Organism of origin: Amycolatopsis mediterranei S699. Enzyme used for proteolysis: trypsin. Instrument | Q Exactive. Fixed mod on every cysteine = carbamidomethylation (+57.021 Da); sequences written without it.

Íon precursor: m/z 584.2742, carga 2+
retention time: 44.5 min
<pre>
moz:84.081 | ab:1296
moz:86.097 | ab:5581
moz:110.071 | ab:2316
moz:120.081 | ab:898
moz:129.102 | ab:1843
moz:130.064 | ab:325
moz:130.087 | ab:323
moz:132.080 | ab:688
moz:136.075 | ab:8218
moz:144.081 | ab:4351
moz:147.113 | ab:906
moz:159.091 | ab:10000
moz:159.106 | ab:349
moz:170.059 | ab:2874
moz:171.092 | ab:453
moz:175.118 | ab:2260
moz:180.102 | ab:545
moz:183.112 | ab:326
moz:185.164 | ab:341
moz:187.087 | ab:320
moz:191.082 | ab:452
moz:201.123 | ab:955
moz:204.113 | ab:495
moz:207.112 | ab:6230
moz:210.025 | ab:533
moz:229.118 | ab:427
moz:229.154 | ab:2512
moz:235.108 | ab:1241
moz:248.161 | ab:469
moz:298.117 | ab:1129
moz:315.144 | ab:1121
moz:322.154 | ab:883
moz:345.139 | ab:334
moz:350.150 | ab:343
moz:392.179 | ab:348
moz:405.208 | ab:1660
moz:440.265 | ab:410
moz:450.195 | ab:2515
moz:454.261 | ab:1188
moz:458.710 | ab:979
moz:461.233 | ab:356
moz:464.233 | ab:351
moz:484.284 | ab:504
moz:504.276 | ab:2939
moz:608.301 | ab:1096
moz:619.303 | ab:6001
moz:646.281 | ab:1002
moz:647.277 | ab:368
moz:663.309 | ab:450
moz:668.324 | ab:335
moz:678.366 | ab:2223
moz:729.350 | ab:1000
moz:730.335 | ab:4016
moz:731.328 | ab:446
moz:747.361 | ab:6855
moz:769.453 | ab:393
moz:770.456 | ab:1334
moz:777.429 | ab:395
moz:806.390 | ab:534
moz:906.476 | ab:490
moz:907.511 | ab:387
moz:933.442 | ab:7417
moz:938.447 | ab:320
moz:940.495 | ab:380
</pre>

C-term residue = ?
That is arginine (R).

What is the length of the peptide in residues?
9 residues.

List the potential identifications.
AYWQDVTER (prob. 0.99)

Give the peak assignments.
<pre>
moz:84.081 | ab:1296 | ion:?
moz:86.097 | ab:5581 | ion:?
moz:110.071 | ab:2316 | ion:?
moz:120.081 | ab:898 | ion:?
moz:129.102 | ab:1843 | ion:?
moz:130.064 | ab:325 | ion:?
moz:130.087 | ab:323 | ion:?
moz:132.080 | ab:688 | ion:?
moz:136.075 | ab:8218 | ion:immonium Y
moz:144.081 | ab:4351 | ion:?
moz:147.113 | ab:906 | ion:?
moz:159.091 | ab:10000 | ion:immonium W
moz:159.106 | ab:349 | ion:?
moz:170.059 | ab:2874 | ion:?
moz:171.092 | ab:453 | ion:?
moz:175.118 | ab:2260 | ion:y1
moz:180.102 | ab:545 | ion:?
moz:183.112 | ab:326 | ion:int(VT-H2O)
moz:185.164 | ab:341 | ion:?
moz:187.087 | ab:320 | ion:?
moz:191.082 | ab:452 | ion:?
moz:201.123 | ab:955 | ion:int(VT)
moz:204.113 | ab:495 | ion:?
moz:207.112 | ab:6230 | ion:a2
moz:210.025 | ab:533 | ion:?
moz:229.118 | ab:427 | ion:?
moz:229.154 | ab:2512 | ion:?
moz:235.108 | ab:1241 | ion:b2
moz:248.161 | ab:469 | ion:?
moz:298.117 | ab:1129 | ion:?
moz:315.144 | ab:1121 | ion:int(WQ)
moz:322.154 | ab:883 | ion:int(YW-CO)
moz:345.139 | ab:334 | ion:?
moz:350.150 | ab:343 | ion:int(YW)
moz:392.179 | ab:348 | ion:?
moz:405.208 | ab:1660 | ion:y3
moz:440.265 | ab:410 | ion:?
moz:450.195 | ab:2515 | ion:?
moz:454.261 | ab:1188 | ion:?
moz:458.710 | ab:979 | ion:y7-NH3²⁺
moz:461.233 | ab:356 | ion:?
moz:464.233 | ab:351 | ion:?
moz:484.284 | ab:504 | ion:?
moz:504.276 | ab:2939 | ion:y4
moz:608.301 | ab:1096 | ion:?
moz:619.303 | ab:6001 | ion:y5
moz:646.281 | ab:1002 | ion:?
moz:647.277 | ab:368 | ion:?
moz:663.309 | ab:450 | ion:?
moz:668.324 | ab:335 | ion:?
moz:678.366 | ab:2223 | ion:?
moz:729.350 | ab:1000 | ion:y6-H2O
moz:730.335 | ab:4016 | ion:y6-NH3
moz:731.328 | ab:446 | ion:?
moz:747.361 | ab:6855 | ion:y6
moz:769.453 | ab:393 | ion:?
moz:770.456 | ab:1334 | ion:?
moz:777.429 | ab:395 | ion:?
moz:806.390 | ab:534 | ion:?
moz:906.476 | ab:490 | ion:?
moz:907.511 | ab:387 | ion:?
moz:933.442 | ab:7417 | ion:y7
moz:938.447 | ab:320 | ion:?
moz:940.495 | ab:380 | ion:?
</pre>
Further peaks fit a co-eluting peptide: LDYVTITDTK [z=2] - y1 147.11, b2 229.12, y2 248.16, b3 392.18, y4 464.23, y6 678.37, y7 777.43, y8 940.50